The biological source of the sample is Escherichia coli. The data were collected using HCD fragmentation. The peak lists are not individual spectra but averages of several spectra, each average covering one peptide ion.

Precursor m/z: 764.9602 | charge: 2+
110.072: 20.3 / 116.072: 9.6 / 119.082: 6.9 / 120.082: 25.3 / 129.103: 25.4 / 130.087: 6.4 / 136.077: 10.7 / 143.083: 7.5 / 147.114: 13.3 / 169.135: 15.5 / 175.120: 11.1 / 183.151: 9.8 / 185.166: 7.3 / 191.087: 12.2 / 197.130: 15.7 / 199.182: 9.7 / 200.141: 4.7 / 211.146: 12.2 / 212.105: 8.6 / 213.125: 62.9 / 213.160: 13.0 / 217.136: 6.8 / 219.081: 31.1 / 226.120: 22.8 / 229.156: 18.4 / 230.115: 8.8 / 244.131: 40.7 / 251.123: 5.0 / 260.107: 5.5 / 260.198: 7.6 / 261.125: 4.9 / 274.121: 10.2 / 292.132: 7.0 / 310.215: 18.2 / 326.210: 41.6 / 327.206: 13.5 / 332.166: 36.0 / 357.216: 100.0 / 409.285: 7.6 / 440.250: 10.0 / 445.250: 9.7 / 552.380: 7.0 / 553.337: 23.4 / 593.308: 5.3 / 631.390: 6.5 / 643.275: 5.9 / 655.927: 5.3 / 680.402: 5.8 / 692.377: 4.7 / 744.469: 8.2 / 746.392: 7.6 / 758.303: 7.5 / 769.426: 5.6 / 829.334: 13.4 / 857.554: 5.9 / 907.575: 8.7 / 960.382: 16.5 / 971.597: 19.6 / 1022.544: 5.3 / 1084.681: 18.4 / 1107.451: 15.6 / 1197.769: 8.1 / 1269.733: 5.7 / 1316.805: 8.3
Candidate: SMLLLNLINKEIK
Posterior probability: 0.99
Backbone bonds with an ion: 9 of 12 | Protein match: Transcription antitermination protein RfaH (rfaH, P0AFW0) | Stretches of unproven order: S1-M2, N9-E11
Fragment ions: 332.166 is b3 | 219.081 is b2 | 129.103 is y1-H2O | 971.597 is y8 | 1084.681 is y9 | 147.114 is y1 | 191.087 is a2 | 445.250 is b4 | 744.469 is y6 | 1197.769 is y10 | 260.198 is y2 | 631.390 is y5 | 130.087 is y1-NH3 | 857.554 is y7 | 1269.733 is b11 | 655.927 is y11++